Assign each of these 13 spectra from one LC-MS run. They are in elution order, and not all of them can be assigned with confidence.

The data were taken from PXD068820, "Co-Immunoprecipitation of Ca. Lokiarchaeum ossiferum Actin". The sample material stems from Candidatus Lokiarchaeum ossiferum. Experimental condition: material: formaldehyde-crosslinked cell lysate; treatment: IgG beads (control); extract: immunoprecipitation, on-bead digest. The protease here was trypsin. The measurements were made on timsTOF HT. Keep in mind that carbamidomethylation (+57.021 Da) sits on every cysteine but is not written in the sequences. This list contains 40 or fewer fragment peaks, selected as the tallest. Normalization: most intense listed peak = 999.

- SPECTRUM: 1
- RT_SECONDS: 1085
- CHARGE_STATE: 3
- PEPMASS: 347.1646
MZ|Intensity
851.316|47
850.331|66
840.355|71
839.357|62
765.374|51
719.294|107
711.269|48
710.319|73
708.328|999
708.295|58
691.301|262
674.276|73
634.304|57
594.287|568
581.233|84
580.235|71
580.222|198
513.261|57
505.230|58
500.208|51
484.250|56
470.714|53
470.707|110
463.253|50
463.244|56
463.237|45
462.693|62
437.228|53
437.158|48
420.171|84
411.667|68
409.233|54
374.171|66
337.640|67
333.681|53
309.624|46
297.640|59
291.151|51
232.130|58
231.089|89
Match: VTMNMCRK
Chance of being right: 0.99
Competing matches: none close
Fragment annotation: y3 = 463.244, y3(2+) = 232.130, y4 = 594.287, y5 = 708.328, y6 = 839.357, y7(2+) = 470.714, y5-NH3 = 691.301, y6-NH3(2+) = 411.667

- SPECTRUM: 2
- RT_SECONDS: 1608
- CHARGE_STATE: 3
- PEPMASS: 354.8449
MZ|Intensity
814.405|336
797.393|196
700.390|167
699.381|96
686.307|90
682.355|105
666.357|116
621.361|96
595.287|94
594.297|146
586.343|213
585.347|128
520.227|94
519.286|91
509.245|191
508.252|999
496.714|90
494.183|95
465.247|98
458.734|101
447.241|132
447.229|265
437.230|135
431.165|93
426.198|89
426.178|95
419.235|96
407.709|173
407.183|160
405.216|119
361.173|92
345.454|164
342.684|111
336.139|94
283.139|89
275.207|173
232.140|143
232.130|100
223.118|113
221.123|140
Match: FTDNYFKK
Chance of being right: 0.98
Competing matches: none close
Fragment annotation: y2 = 275.207, y4 = 585.347, y5 = 699.381, y6 = 814.405, y6(2+) = 407.709, y5-NH3 = 682.355, y6-NH3 = 797.393

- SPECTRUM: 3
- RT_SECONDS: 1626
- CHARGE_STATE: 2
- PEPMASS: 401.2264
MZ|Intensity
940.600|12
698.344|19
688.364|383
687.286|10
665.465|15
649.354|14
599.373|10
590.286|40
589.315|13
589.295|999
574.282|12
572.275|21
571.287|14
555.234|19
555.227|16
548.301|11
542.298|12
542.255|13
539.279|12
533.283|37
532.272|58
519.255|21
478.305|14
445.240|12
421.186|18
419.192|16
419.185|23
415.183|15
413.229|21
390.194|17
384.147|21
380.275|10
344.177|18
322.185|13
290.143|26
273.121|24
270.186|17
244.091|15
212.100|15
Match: IVGLEDR
Chance of being right: 0.98
Competing matches: none close
Fragment annotation: y2 = 290.143, y3 = 419.192, y4 = 532.272, y5 = 589.295, y6 = 688.364, b3 = 270.186, y2-NH3 = 273.121, y5-H2O = 571.287, y5-NH3 = 572.275, int. GLED = 415.183

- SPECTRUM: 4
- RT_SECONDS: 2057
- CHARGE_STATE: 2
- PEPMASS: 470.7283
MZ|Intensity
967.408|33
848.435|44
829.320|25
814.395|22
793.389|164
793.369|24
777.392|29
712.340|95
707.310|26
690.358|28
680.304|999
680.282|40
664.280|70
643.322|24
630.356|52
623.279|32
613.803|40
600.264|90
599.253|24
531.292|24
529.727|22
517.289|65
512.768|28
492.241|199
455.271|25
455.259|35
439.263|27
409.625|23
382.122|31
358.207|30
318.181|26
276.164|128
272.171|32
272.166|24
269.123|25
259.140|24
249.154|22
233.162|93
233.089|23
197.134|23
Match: FLGMTDTR
Chance of being right: 0.99
Competing matches: none close
Fragment annotation: y2 = 276.164, y4 = 492.241, y5 = 623.279, y6 = 680.304, y7 = 793.389, b3 = 318.181, y2-NH3 = 259.140, a2 = 233.162

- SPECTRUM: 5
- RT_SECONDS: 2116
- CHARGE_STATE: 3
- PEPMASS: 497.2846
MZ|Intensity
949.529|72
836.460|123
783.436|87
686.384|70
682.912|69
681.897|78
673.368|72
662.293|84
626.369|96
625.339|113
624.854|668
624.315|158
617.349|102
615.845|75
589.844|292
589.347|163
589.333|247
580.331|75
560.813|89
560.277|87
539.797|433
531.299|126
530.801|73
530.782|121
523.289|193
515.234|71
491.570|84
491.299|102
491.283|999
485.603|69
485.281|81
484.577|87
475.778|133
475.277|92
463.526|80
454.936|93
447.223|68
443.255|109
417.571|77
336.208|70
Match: QLAVEIFKREEK
Chance of being right: 0.90
Competing matches: none close
Fragment annotation: y6 = 836.460, y7(2+) = 475.277, y8(2+) = 539.797, y9(2+) = 589.333, y10(2+) = 624.854, y9-H2O(2+) = 580.331, y10-H2O(2+) = 615.845, b5-H2O = 523.289, b7-H2O = 783.436, parent-H2O(3+) = 491.283

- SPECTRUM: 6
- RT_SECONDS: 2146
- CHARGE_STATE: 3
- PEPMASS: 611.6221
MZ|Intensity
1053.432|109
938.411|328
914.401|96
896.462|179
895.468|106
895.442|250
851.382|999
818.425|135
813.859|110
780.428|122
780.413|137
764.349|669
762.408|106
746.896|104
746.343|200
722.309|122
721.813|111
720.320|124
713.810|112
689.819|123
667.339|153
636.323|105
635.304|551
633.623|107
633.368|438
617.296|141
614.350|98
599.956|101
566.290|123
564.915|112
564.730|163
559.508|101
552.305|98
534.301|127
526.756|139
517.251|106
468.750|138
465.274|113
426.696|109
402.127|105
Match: ITHLSVEDSSEEDIMK
Chance of being right: 0.99
Competing matches: none close
Fragment annotation: y5 = 635.304, y6 = 764.349, y7 = 851.382, y8 = 938.411, y9 = 1053.432, b4 = 465.274, b5 = 552.305, b7 = 780.428, b8 = 895.442, b13(2+) = 721.813, y5-H2O = 617.296, y6-H2O = 746.343, b5-H2O = 534.301, b6-H2O = 633.368, b7-H2O = 762.408, b13(2+) 13C = 722.309

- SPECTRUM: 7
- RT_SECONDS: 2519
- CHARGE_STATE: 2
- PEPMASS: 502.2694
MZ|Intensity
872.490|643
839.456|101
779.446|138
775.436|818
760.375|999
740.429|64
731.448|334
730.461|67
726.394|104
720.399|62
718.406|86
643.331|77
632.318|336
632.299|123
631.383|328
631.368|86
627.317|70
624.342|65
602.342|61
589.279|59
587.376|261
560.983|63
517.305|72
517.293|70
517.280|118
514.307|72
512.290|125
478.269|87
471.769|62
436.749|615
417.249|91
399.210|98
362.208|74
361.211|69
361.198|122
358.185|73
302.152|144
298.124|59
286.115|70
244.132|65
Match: MPGMLIVDK
Chance of being right: 0.99
Competing matches: none close
Fragment annotation: y3 = 361.211, y5 = 587.376, y7 = 775.436, y8 = 872.490, y8(2+) = 436.749, b6 = 643.331, y2-H2O = 244.132, int. GML = 302.152, int. PGMLI = 512.290

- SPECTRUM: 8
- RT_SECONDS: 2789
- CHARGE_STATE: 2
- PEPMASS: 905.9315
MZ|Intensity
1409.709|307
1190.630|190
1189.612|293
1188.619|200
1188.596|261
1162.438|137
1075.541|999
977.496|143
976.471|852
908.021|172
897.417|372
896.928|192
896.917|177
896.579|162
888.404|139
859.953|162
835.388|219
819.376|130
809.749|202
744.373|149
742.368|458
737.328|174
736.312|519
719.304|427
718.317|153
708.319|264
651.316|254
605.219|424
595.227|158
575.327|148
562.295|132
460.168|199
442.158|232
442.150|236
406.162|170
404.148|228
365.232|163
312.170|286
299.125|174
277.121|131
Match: EGTDGYIVAYGEMLHR
Chance of being right: 0.90
Competing matches: none close
Fragment annotation: y6 = 742.368, y8 = 976.471, y9 = 1075.541, y10 = 1188.619, b5 = 460.168, b7 = 736.312, b8 = 835.388, b5-H2O = 442.158, b6-H2O = 605.219, b7-H2O = 718.317, b9-H2O = 888.404, a7 = 708.319, parent-H2O(2+) = 896.917, parent-NH3(2+) = 897.417, y10 13C = 1189.612

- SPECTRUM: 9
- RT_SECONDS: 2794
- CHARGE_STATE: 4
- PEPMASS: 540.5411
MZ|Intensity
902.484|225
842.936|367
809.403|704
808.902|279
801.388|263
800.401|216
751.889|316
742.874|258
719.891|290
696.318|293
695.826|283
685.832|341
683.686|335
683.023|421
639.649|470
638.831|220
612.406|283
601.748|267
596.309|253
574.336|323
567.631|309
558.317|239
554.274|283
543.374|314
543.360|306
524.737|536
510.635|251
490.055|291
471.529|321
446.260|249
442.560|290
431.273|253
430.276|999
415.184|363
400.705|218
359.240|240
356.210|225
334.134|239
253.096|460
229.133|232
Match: LLEDLHNRAPDLNDLAIAR
Chance of being right: 0.90
Competing matches: none close
Fragment annotation: y3 = 359.240, y4 = 430.276, y5 = 543.360, y13(2+) = 719.891, y16(2+) = 902.484, b14(2+) = 808.902, y2-NH3 = 229.133, b13-NH3(2+) = 742.874, b14-NH3(2+) = 800.401

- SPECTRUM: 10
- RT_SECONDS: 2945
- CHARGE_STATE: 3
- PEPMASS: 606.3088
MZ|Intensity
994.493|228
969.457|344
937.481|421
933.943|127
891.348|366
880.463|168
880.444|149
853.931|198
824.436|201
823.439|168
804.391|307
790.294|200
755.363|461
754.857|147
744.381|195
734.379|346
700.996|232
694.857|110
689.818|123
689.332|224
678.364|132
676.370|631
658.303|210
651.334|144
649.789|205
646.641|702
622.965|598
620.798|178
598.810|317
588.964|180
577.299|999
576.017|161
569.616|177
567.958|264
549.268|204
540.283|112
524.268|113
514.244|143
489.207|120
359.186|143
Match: VVHVESTQNFVDAMLK
Chance of being right: 0.90
Competing matches: none close
Fragment annotation: y5 = 577.299, y6 = 676.370, y7 = 823.439, y8 = 937.481, b6 = 651.334, b8 = 880.444, b9 = 994.493, y9-H2O(2+) = 524.268, b7-H2O = 734.379

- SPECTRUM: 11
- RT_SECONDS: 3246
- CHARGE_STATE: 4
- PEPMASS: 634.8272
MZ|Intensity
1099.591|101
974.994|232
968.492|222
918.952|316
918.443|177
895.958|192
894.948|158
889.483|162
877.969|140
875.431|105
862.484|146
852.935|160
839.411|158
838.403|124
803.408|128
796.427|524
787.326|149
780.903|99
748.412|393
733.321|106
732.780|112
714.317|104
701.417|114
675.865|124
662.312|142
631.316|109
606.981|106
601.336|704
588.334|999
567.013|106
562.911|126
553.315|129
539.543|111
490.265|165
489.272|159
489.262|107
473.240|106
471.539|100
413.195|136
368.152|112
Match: KDPFIFIDTKPNACGMLVGGLDK
Chance of being right: 0.90
Competing matches: none close
Fragment annotation: y5 = 489.272, y6 = 588.334, y7 = 701.417, y9 = 889.483, y15(2+) = 780.903, y16(2+) = 838.403, y17(2+) = 894.948, y18(2+) = 968.492, y22(3+) = 803.408, b5 = 601.336, b6 = 748.412, b15(2+) = 852.935, b16(2+) = 918.443, b17(2+) = 974.994, int. DPFI = 473.240, b16(2+) 13C = 918.952

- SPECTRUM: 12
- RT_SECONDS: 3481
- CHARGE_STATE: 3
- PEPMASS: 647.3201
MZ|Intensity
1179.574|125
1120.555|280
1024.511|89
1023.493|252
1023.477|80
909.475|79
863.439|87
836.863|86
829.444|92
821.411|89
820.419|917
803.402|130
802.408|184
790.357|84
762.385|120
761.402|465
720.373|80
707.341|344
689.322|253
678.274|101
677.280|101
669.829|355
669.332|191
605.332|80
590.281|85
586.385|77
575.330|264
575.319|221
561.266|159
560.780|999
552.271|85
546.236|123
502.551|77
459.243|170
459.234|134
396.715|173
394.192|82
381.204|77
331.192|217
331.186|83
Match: TNKFESLPDFWMIPSK
Chance of being right: 0.90
Competing matches: none close
Fragment annotation: y3 = 331.192, y5 = 575.319, y6 = 761.402, y6(2+) = 381.204, y8 = 1023.493, y9 = 1120.555, y9(2+) = 560.780, b6 = 707.341, b7 = 820.419, b8(2+) = 459.243, b10 = 1179.574, b10(2+) = 590.281, y9-NH3(2+) = 552.271, b6-H2O = 689.322, b7-H2O = 802.408, b7-NH3 = 803.402, int. PDFW = 546.236, int. PDFWMI = 790.357

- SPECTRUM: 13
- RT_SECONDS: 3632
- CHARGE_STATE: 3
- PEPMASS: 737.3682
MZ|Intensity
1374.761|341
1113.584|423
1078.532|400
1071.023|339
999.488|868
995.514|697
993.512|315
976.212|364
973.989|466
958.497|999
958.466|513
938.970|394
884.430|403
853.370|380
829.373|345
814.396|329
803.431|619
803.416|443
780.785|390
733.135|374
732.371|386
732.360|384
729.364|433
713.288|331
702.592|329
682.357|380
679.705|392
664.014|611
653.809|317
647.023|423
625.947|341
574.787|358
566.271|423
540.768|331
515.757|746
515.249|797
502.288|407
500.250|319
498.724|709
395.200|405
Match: GYLGEGRDMIDNIMEQLKK
Chance of being right: 0.60
Competing matches: none close
Fragment annotation: y8(2+) = 502.288, y16(2+) = 938.970, y17(2+) = 995.514